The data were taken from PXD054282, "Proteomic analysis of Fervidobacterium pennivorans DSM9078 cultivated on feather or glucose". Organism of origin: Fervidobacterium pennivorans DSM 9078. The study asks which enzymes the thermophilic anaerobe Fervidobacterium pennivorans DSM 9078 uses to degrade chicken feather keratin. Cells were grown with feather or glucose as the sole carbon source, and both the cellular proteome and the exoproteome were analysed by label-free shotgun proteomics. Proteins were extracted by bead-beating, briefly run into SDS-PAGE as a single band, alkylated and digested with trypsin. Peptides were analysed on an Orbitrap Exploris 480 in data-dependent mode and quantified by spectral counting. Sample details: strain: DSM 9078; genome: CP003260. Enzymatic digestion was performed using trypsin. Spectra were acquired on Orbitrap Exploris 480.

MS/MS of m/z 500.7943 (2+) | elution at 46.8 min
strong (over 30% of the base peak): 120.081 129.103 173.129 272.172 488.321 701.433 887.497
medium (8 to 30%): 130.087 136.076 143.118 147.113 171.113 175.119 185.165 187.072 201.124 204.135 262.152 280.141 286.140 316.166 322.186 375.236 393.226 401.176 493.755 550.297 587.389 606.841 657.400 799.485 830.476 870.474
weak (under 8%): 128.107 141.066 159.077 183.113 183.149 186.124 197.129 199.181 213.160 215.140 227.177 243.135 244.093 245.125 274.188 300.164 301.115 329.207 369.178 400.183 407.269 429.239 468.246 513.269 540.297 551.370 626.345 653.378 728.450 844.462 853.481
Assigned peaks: 175.119 y1 | 262.152 y2 | 375.236 y3 | 488.321 y4 | 587.389 y5 | 701.433 y6 | 830.476 y7 | 887.497 y8 | 171.113 b2 | 513.269 b5 | 245.125 y2-NH3 | 870.474 y8-NH3 | 143.118 a2 | 301.115 internal-GEN | 400.183 internal-GENV
Peptide call: IGENVLISR (confidence 99%)
Mass error: +2.7 ppm
Matched intensity: 37%
From protein: Chloramphenicol acetyltransferase (Ferpe_0117, H9U9T4)
Taxon: Fervidobacterium pennivorans
Measured neutral mass: 999.574 Da
Order not fixed by the main ion series: none